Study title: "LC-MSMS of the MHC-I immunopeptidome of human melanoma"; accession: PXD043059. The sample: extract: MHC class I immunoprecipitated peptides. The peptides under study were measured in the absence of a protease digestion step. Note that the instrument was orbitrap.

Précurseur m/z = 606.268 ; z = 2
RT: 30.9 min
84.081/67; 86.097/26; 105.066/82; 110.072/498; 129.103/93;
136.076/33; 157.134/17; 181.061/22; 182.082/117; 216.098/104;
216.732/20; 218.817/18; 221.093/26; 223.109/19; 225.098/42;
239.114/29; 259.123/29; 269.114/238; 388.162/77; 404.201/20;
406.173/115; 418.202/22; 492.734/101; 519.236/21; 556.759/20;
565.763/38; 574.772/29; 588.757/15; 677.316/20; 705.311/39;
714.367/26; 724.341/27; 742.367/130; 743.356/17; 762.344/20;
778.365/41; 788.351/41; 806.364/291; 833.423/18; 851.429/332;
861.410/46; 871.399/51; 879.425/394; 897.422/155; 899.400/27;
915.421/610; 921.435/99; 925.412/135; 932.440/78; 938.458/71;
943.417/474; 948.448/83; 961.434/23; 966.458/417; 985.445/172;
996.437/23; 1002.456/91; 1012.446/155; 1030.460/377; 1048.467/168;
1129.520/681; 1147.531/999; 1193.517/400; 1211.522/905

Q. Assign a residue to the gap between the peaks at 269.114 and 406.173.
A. Between the peaks lies a gap of 137.059, matching histidine (H), for which the residue mass is 137.059.

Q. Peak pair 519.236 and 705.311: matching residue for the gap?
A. A difference of 186.075 is observed; it matches tryptophan (W), residue mass 186.079.

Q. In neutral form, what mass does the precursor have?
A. 1210.521 Da, found by subtracting 1.00728 from the m/z and multiplying the difference by 2.

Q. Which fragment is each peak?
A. 182.08 = y1 +Y, 269.11 = y2 +S, 406.17 = y3 +H, 996.44 = y7, 216.10 = b2 +SQ, 519.24 = b4 +M[Oxidation]R, 705.31 = b5 +W, 806.36 = b6 +T, 943.42 = b7 +H, 1030.46 = b8 +S, 388.16 = y3-H2O, 932.44 = y7-CH4SO, 742.37 = b6-CH4SO, 788.35 = b6-H2O, 879.43 = b7-CH4SO, 925.41 = b7-H2O, 966.46 = b8-CH4SO, 1012.45 = b8-H2O, 677.32 = a5, 778.37 = a6, 1002.46 = a8, 1211.52 = p, 110.07 = Imm-H, 136.08 = Imm-Y

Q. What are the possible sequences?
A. SQM[Oxidation]RWTHSY
Confidence in the match: 99%

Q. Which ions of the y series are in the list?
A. y1, y2, y3 and y7.

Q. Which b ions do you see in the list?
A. b2, b4, b5, b6, b7 and b8.